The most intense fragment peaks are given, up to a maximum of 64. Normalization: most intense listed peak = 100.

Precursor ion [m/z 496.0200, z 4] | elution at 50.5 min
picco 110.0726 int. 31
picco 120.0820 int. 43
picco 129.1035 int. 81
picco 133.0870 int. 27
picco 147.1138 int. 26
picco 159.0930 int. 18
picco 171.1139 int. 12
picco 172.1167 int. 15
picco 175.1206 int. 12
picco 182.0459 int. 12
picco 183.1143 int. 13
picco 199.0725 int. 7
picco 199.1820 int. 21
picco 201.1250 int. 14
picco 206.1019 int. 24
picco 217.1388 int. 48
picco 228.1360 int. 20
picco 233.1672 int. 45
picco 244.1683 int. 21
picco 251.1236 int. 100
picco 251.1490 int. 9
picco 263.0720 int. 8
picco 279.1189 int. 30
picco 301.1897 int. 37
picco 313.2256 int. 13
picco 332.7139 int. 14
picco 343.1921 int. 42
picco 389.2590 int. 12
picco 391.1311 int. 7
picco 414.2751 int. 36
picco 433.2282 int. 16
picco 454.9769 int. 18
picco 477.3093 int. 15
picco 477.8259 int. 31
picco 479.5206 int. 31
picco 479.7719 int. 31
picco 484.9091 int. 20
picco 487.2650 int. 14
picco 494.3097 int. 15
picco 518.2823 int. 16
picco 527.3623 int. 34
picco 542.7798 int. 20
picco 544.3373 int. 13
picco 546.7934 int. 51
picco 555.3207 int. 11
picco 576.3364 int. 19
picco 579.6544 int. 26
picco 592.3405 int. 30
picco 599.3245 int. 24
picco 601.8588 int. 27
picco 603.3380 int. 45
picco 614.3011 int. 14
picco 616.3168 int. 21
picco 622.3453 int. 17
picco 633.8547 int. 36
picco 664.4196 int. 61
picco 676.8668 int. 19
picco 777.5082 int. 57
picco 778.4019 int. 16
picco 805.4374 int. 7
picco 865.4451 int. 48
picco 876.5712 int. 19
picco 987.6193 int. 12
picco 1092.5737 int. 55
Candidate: MIKNEVDM[Oxidation]QVLHLLGPK [fairly high]
Modifications: oxidation on M8
Elemental formula: C87H149N23O25S2
Bonds covered: 12 of 16
From protein: Glutamine--tRNA ligase (QARS1, P47897)
Position in protein: 164-180
Organism: Homo sapiens
What each peak is: 110.07 [immonium H]; 129.10 [y1-H2O]; 147.11 [y1]; 217.14 [a2]; 244.17 [y2]; 301.19 [y3]; 332.71 [y6++]; 389.26 [y7++]; 391.13 [internal DM[Oxidation]Q]; 414.28 [y4]; 494.31 [y9-NH3++]; 527.36 [y5]; 544.34 [y10-CH4SO++]; 576.34 [y10++]; 579.65 [y15+++]; 616.32 [b5]; 633.85 [y11++]; 664.42 [y6]; 777.51 [y7]; 876.57 [y8]; 987.62 [y9-NH3]

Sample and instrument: The sample analysed here came from Homo sapiens. Digestion enzyme: trypsin. Method used for fragmentation: HCD.